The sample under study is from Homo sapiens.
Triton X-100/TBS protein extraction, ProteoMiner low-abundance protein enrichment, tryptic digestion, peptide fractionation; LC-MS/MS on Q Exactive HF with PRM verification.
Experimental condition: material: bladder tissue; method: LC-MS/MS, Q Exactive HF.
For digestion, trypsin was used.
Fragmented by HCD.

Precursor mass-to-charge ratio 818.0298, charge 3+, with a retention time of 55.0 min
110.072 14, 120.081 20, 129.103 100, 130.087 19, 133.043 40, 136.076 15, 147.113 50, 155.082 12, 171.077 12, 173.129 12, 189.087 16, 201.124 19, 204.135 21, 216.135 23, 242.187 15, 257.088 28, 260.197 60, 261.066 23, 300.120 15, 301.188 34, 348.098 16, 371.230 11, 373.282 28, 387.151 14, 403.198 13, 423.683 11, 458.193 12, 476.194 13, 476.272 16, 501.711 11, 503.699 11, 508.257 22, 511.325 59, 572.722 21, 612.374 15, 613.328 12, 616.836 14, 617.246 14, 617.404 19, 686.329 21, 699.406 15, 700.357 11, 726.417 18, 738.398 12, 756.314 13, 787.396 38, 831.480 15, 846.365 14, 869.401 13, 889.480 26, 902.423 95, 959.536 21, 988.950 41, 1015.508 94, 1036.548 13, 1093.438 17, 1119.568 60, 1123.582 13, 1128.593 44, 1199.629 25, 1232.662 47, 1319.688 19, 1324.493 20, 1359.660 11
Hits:
1) [+43.0058]-GC[+57.0215]SKPLC[+57.0215]C[+57.0215]SC[+57.0215]ALLDSSHSELK, very strong, 99%
Modifications: carbamylation on the N-terminus, carbamidomethylation on C2, carbamidomethylation on C7, carbamidomethylation on C8 and carbamidomethylation on C10
Mass error: +1.0 ppm
Explained intensity: 54%
Cleavages seen: 16 of 20
Protein's organism: Homo sapiens
Order taken from the database: G1-C2, P5-L6, S18-E19
Annotated peaks: 110.072 [H immonium], 129.103 [y1-18], 130.087 [y1-17], 133.043 [C(cam) immonium], 147.113 [y1], 216.135 [int(SK)], 242.187 [y2-18], 260.197 [y2], 261.066 [b2], 348.098 [b3], 371.230 [y3-18], 423.683 [b7(2+)], 476.194 [b4], 476.272 [y4], 503.699 [b8(2+)], 508.257 [y9(2+)], 613.328 [y5], 686.329 [b6], 787.396 [y7], 846.365 [b7], 902.423 [y8], 988.950 [y17(2+)], 1015.508 [y9], 1128.593 [y10], 1199.629 [y11], 1324.493 [b11], 1359.660 [y12]
Another precursor seems to contribute: TSESLC[+57.0215]QNNMVILK [z=2] - 189.087 [b2], 373.282 [y3], 831.480 [y7], 959.536 [y8], 1119.568 [y9], 1319.688 [y11]